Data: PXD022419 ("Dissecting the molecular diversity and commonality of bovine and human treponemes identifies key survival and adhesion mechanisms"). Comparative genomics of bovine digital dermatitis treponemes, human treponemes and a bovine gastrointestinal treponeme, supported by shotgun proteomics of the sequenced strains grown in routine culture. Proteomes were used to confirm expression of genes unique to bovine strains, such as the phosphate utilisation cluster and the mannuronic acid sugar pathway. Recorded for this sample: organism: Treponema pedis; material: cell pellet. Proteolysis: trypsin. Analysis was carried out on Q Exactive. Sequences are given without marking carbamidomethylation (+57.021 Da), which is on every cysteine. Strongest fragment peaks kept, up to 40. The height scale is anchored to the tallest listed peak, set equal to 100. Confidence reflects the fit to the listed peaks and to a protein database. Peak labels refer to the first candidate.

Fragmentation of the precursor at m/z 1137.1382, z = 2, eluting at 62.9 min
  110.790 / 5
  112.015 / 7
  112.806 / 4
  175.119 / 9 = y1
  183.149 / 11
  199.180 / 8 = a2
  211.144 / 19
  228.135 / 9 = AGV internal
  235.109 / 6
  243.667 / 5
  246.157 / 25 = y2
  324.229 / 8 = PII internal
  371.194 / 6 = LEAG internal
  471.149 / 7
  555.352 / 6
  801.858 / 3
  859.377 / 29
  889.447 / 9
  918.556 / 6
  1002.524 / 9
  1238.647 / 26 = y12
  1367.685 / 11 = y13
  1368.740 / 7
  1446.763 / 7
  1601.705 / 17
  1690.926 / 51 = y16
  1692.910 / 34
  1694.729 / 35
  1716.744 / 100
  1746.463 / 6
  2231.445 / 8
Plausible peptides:
#1 LLEAGVPIIEPVGGHAVFLDAR (prob. 0.60)
Measured neutral mass: 2272.262 Da